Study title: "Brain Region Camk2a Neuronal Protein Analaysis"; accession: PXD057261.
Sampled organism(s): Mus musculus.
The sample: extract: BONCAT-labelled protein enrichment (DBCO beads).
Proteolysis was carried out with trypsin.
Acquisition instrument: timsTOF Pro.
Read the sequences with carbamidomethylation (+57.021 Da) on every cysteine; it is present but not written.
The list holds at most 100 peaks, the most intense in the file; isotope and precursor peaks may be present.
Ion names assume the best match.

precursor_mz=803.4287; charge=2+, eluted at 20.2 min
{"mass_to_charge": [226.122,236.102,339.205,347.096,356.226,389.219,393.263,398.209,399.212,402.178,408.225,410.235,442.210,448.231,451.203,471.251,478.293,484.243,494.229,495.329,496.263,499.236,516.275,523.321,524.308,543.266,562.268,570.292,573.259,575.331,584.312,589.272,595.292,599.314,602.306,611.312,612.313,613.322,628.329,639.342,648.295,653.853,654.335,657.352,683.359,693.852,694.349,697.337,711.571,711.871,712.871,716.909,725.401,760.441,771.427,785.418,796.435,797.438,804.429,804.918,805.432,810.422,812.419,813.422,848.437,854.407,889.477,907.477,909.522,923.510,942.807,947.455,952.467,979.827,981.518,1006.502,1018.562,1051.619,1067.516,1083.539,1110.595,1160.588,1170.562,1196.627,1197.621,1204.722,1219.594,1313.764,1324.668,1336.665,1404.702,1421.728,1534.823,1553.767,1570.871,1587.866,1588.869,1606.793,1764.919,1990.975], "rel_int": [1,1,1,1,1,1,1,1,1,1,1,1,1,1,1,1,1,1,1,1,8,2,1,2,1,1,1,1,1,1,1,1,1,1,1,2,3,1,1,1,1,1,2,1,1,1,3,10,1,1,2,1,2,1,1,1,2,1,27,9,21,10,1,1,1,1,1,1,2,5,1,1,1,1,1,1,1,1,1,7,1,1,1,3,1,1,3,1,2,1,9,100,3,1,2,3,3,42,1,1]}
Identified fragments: y4 496.263 | y6 697.337 | y7 810.422 | y8 923.510 | y9 1083.539 | y10 1196.627 | y11 1324.668 | y12 1421.728 | y13 1534.823 | b4 410.235 | b5 523.321 | b6 683.359 | b7 796.435 | b8 909.522 | b10 1110.595 | y11-NH3++ 654.335 | y12-NH3 1404.702 | a5 495.329 | LPQ internal 339.205 | QIC internal 402.178 | PQIC internal 499.236 | PQICL internal 612.313 | PQICLL internal 725.401 | PQICL internal isotope 613.322 | b7 isotope 797.438 | y10 isotope 1197.621
Call: ALPQICLLSNPHSR
Probability: 0.99
PTMs: only the fixed ones
Explained intensity: 54%
Cleavages seen: 9 of 13
Organism: Mus musculus
Observed mass: 1604.843 Da
Stretches of unproven order: S9-N10, P11-R14